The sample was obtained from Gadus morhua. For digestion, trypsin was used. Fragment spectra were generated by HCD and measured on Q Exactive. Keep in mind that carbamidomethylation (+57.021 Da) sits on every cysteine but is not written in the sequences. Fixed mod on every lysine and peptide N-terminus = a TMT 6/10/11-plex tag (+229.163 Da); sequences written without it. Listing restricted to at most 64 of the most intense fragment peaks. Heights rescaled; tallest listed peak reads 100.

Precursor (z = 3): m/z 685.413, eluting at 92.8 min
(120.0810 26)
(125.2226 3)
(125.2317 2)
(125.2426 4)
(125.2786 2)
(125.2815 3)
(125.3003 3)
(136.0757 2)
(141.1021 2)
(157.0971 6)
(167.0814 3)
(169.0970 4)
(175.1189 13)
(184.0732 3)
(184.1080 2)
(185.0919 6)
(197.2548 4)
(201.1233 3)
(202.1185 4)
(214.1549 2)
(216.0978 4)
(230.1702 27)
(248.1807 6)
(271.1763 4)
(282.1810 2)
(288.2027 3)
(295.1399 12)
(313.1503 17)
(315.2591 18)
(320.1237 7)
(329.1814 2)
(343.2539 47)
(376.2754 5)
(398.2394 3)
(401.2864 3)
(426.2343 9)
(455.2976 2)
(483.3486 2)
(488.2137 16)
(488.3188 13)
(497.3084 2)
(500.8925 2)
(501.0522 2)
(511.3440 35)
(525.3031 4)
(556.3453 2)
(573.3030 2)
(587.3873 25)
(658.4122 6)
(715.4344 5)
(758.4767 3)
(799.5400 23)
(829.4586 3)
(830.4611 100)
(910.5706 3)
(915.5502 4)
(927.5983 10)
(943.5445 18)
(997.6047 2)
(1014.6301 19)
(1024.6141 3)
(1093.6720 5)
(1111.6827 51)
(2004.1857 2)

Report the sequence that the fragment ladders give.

The 3+ precursor at m/z 685.413 corresponds to a neutral mass of 2053.217 Da.

y ladder from the C-terminus, baseline water + proton = 19.018:
y1 175.1189: +156.1011 = R
y2 288.2027: +113.0838 = L/I
y3 401.2864: +113.0837 = L/I
y4 488.3188: +87.0324 = S
y5 587.3873: +99.0685 = V
y7 799.5400: +212.1527 = a gap that fits L/I + V (order open)
y8 927.5983: +128.0583 = Q
y9 1014.6301: +87.0318 = S
y10 1111.6827: +97.0526 = P
From the final y ion to the full peptide (MH+): 942.54 = a stretch that the mass alone does not identify

b ladder, starting at 1.007 for a proton, read from the N-terminus:
b1 343.2539: +342.2466 = L/I with the terminal +229.16
b3 511.3440: +168.0901 = a gap that fits A + P (order open)
b4 658.4122: +147.0682 = F
b5 715.4344: +57.0222 = G
b6 830.4611: +115.0267 = D
b7 943.5445: +113.0834 = L/I

From these steps alone: L[168.0901]FGDLPSQ[212.1527]VSLLR. Leu and Ile weigh the same, so both are written L.

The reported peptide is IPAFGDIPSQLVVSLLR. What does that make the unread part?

PA accounts for the 168.0901 gap (calc. 168.090).
LV accounts for the 212.1527 gap (calc. 212.152).
The whole peptide comes to 2053.214 Da, against 2053.217 measured.

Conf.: confident, 99%
Fragment assignments: 175.1189 (y1), 288.2027 (y2), 401.2864 (y3), 488.3188 (y4), 587.3873 (y5), 799.5400 (y7), 927.5983 (y8), 1014.6301 (y9), 1111.6827 (y10), 556.3453 (y10 2+), 343.2539 (b1), 511.3440 (b3), 658.4122 (b4), 715.4344 (b5), 830.4611 (b6), 943.5445 (b7), 271.1763 (y2-NH3), 910.5706 (y8-NH3), 455.2976 (y8-H2O 2+), 997.6047 (y9-NH3), 1093.6720 (y10-H2O), 315.2591 (a1), 483.3486 (a3), 915.5502 (a7), 141.1021 (PA-CO internal), 157.0971 (PS-CO internal), 167.0814 (PS-H2O internal), 169.0970 (PA internal), 185.0919 (PS internal), 201.1233 (SL internal), 216.0978 (SQ internal), 295.1399 (PSQ-H2O internal), 313.1503 (PSQ internal), 320.1237 (FGD internal), 329.1814 (SQL internal), 426.2343 (IPSQ internal), 488.2137 (PAFGD internal), 525.3031 (PSQLV internal), 120.0810 (imm F), 230.1702 (whole tag)